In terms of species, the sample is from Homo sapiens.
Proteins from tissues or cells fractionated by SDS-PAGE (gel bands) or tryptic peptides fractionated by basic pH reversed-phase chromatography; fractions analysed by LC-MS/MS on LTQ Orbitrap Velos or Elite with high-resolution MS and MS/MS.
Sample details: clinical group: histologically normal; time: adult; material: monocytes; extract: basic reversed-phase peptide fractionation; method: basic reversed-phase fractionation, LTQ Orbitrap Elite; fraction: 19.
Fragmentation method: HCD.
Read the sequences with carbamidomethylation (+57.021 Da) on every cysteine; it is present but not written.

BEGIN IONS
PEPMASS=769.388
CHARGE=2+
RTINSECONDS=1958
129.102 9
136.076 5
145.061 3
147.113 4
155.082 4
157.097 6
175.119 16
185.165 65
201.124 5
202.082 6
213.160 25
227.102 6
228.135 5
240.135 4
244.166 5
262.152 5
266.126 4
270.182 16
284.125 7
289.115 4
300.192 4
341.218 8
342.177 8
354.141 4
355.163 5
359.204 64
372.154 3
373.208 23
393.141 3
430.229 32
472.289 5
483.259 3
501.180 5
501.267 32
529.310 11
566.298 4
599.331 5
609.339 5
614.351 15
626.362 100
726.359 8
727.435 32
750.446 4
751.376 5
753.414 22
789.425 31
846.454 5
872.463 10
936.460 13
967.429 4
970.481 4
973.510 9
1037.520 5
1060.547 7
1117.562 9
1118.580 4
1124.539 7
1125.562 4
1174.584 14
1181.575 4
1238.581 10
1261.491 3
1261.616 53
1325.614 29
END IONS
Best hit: VLSGGSTM(ox)YPGLPSR
ID confidence: 99%
Mods: oxidation on M8 | Elemental formula: C66H108N18O22S | Theoretical neutral mass: 1536.7606 Da | Matched intensity: 67% | Bonds covered: 12 of 14 | Protein: Actin-related protein 2 (ACTR2, P61160) | Residues: 302-316 | Order not fixed by the main ion series: V1-L2
Peak identities: 175.119 -> y1+, 262.152 -> y2+, 359.204 -> y3+, 472.289 -> y4+, 529.310 -> y5+, 626.362 -> y6+, 789.425 -> y7+, 936.460 -> y8+, 1124.539 -> y10+, 1238.581 -> y12+, 1325.614 -> y13+, 213.160 -> b2+, 300.192 -> b3+, 501.267 -> b6+, 342.177 -> y3-NH3+, 609.339 -> y6-NH3+, 872.463 -> y8-CH4SO+, 973.510 -> y9-CH4SO+, 1060.547 -> y10-CH4SO+, 1117.562 -> y11-CH4SO+, 1174.584 -> y12-CH4SO+, 1261.616 -> y13-CH4SO+, 483.259 -> b6-H2O+, 185.165 -> a2+, 145.061 -> internal SG, 155.082 -> internal PG, 201.124 -> internal LS, 202.082 -> internal SGG, 289.115 -> internal SGGS, 393.141 -> internal GSTM(ox), 136.076 -> imm. Y